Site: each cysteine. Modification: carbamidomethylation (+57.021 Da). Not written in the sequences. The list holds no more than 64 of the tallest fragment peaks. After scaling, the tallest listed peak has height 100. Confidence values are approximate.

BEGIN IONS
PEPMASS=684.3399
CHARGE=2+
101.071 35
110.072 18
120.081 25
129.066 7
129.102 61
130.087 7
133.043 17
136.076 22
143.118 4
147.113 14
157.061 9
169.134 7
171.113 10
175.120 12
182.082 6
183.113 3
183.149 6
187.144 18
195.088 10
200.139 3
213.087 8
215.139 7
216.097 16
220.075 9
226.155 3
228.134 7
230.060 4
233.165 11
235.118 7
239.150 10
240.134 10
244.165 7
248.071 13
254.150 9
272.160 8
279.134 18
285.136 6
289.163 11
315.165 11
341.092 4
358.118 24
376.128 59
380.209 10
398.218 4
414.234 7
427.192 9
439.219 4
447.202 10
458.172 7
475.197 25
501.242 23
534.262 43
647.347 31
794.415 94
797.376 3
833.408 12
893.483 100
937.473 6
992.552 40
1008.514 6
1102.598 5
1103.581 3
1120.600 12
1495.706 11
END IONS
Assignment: CSQVVFLGNTSR (confidence 0.99)
PTMs: only the fixed ones
Elemental formula: C57H94N18O19S
Calculated monoisotopic mass: 1366.6663 Da
Explained intensity: 61%
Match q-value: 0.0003
Protein match: Coronin (NEMVEDRAFT_v1g206544, A7S473)
Protein positions: 227-238
Taxon: Nematostella vectensis
Observed mass: 1366.665 Da
Labelled peaks:
893.483,y8
794.415,y7
376.128,b3
534.262,y5
992.552,y9
101.071,imm Q
647.347,y6
475.197,b4
120.081,imm F
358.118,b3-H2O
133.043,a1
216.097,internal SQ
248.071,b2
1120.600,y10
175.120,y1
315.165,internal SQV
171.113,internal LG
447.202,a4
220.075,a2
228.134,internal QV
458.172,b4-NH3
414.234,internal SQVV
1102.598,y10-H2O
143.118,internal LG-CO
230.060,b2-H2O
200.139,internal QV-CO
1103.581,y10-NH3

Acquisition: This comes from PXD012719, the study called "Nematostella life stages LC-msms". Taxon: Nematostella vectensis. The enzyme used for digestion was trypsin. For these measurements the instrument was Q Exactive. These are deconvoluted peaks, so an ion of higher charge, the precursor included, can appear at its 1+ m/z.